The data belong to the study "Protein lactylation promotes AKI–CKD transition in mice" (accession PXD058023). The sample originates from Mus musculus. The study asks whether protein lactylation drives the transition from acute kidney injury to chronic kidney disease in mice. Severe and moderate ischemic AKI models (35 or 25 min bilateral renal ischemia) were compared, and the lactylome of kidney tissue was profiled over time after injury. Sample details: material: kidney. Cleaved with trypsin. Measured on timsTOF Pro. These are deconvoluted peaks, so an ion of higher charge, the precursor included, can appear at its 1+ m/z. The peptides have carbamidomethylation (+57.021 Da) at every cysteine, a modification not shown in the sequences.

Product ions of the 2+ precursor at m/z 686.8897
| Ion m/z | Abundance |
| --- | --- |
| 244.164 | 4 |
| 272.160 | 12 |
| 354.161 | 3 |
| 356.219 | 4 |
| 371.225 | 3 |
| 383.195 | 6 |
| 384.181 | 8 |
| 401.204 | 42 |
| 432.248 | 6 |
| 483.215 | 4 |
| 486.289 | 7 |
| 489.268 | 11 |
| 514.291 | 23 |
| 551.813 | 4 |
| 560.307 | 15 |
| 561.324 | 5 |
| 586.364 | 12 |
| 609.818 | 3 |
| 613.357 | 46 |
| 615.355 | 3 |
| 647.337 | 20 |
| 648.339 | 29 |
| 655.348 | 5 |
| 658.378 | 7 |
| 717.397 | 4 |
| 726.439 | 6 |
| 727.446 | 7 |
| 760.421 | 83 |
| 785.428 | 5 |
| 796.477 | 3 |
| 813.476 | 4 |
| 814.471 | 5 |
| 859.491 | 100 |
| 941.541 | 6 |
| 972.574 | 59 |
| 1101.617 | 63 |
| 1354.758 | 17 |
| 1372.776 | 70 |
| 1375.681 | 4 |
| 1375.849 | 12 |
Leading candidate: GK(hib)EIVLSAGSTPK
Assignment confidence: very likely, 90%
Runners-up: none found
Mods: hydroxyisobutyrylation on K2
Molecular formula: C60H105N15O21
Calculated monoisotopic mass: 1371.7609 Da
Explained intensity: 81%
Cleavages seen: 10 of 12
Source protein: Cytoplasmic dynein 1 heavy chain 1 (Dync1h1, Q9JHU4)
Protein positions: 3909-3921
Organism: Mus musculus
Precursor neutral mass: 1371.765 Da
Residues the ladder does not order: S10-T11, P12-K13
Fragment annotation: {"859.491": "y9", "760.421": "y8", "1372.776": "parent", "1101.617": "y11", "972.574": "y10", "613.357": "b5", "401.204": "b3", "514.291": "b4", "647.337": "y7", "560.307": "y6", "272.160": "b2", "489.268": "y5", "384.181": "b3-NH3", "658.378": "y12²⁺", "726.439": "b6", "432.248": "y4", "941.541": "b9", "383.195": "b3-H2O", "244.164": "y2", "813.476": "b7"}